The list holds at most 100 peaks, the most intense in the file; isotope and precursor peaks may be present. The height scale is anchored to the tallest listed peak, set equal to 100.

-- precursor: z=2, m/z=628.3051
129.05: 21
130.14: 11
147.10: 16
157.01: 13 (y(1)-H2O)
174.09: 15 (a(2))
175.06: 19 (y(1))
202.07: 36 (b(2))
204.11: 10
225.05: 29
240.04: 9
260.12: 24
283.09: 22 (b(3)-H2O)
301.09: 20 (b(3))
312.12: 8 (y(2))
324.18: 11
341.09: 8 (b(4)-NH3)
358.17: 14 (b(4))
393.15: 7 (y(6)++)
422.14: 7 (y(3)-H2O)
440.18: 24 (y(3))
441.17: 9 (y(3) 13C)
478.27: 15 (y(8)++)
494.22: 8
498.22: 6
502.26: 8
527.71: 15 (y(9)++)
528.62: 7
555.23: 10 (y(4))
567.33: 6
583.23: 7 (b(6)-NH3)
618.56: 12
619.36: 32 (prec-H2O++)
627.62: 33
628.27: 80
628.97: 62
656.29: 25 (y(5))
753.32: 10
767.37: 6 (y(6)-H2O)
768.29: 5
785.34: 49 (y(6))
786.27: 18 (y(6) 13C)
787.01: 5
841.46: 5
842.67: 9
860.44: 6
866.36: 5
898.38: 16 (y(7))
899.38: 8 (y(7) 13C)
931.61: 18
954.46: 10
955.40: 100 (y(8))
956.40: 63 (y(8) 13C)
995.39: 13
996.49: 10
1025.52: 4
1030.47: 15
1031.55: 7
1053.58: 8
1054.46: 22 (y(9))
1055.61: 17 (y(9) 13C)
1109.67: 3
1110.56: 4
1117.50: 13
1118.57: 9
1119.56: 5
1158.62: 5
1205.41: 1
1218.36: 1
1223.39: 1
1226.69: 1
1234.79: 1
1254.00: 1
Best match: NSVGIETDQHR - 0.99
Modifications: none
Theoretical neutral mass: 1254.5953 Da
Explained intensity: 54%
Bonds covered: 9 of 10
Observed mass: 1254.596 Da
Peptide ends: one end was not made by the enzyme
Order taken from the database: N1-S2

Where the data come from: The biological source of the sample is Xenopus laevis. enzyme=trypsin. The mass spectrometer used was Orbitrap Fusion, with HCD as the fragmentation method. Fragments were measured at unit resolution, so match them within 0.5 m/z.